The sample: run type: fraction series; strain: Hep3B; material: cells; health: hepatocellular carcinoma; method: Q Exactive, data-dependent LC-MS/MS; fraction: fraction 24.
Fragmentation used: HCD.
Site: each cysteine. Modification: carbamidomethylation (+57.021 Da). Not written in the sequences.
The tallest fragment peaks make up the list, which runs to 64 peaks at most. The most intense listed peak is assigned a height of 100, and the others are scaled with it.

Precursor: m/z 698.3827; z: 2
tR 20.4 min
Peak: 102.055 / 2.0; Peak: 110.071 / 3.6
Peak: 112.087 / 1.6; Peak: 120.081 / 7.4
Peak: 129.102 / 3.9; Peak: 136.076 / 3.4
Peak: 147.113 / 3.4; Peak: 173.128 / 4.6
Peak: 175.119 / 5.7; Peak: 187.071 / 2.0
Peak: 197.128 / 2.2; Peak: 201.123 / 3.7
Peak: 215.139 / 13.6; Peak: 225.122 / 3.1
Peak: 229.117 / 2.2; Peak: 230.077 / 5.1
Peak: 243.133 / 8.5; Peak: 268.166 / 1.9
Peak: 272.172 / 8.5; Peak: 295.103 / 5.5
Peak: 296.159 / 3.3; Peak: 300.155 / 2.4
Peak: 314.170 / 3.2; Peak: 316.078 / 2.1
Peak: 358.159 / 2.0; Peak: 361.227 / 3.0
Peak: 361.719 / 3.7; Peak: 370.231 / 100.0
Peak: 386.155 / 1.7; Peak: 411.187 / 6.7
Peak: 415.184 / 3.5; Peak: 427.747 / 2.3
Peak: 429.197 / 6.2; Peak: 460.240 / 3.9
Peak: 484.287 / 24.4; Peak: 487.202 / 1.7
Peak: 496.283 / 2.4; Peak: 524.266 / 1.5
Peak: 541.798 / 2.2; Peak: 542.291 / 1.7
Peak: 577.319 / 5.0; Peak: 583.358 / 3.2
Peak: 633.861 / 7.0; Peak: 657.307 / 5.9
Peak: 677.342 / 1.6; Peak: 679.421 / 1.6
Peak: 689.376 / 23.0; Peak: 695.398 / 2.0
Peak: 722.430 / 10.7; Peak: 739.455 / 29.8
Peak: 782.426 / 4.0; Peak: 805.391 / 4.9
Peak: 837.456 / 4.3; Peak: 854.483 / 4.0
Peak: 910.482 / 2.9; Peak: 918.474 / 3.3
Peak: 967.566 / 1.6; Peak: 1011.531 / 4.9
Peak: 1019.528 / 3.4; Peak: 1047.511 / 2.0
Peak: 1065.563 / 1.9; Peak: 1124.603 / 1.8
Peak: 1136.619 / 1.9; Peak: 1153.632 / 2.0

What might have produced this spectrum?
ELADIDPTLRPR (almost certain, 99%)

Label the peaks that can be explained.
102.055 a1
112.087 imm R-NH3
175.119 y1
187.071 AD internal
201.123 DI-CO internal
215.139 a2
225.122 b2-H2O
229.117 DI internal
243.133 b2
272.172 y2
296.159 b3-H2O
300.155 LAD internal
314.170 b3
361.227 y6-H2O^2+
361.719 y6-NH3^2+
370.231 y6^2+
411.187 b4-H2O
415.184 ADID internal
427.747 y7^2+
429.197 b4
484.287 y8^2+
524.266 b5-H2O
541.798 y9^2+
577.319 y10^2+
633.861 y11^2+
657.307 b6
689.376 precursor-H2O^2+
722.430 y6-NH3
739.455 y6
837.456 y7-NH3
854.483 y7
967.566 y8
1065.563 y9-NH3
1124.603 b10
1153.632 y10

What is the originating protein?
Dimethyladenosine transferase 1, mitochondrial (TFB1M, Q8WVM0), residues 282 to 293.